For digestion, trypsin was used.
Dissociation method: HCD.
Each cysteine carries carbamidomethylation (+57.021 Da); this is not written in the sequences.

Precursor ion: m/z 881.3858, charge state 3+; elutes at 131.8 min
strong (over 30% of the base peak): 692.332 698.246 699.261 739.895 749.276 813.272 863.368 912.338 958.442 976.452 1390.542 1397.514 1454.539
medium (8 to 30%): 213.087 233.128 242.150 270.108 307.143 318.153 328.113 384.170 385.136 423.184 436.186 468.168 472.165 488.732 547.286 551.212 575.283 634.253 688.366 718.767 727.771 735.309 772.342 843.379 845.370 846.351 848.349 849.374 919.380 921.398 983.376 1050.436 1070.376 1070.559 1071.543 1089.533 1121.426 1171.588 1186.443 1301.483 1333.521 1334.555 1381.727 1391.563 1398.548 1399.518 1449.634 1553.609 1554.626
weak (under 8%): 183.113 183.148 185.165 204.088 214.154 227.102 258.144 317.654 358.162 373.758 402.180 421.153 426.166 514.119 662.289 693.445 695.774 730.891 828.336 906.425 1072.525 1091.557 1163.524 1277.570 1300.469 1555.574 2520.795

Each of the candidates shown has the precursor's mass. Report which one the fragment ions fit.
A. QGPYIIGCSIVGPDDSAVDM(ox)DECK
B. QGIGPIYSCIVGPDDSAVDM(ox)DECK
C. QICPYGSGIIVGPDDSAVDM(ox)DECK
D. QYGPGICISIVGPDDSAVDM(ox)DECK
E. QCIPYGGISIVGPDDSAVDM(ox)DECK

Choice C, QICPYGSGIIVGPDDSAVDM(ox)DECK. Matched b and y fragment ions: 15 for A, 15 for B, 19 for C, 15 for D and 17 for E.

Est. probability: 0.99
Peak annotations:
213.087 → int PD
214.154 → a2+
242.150 → b2+
258.144 → int SGI
270.108 → int GPD
307.143 → y2+
328.113 → int PDD
384.170 → b3-H2O+
385.136 → int GPDD
402.180 → b3+
421.153 → int CPY
436.186 → y3+
551.212 → y4+
575.283 → int PYGSGI
662.289 → b5+
695.774 → y13-CH4SO++
698.246 → y5+
699.261 → y12++
718.767 → y13-H2O++
727.771 → y13++
749.276 → y6-CH4SO+
813.272 → y6+
846.351 → b8-NH3+
863.368 → b8+
912.338 → y7+
919.380 → y8-CH4SO+
958.442 → b9-H2O+
976.452 → b9+
983.376 → y8+
1089.533 → b10+
1171.588 → b11-NH3+
1300.469 → y11+
1333.521 → y12-CH4SO+
1390.542 → y13-CH4SO+
1397.514 → y12+
1454.539 → y13+
1553.609 → y14+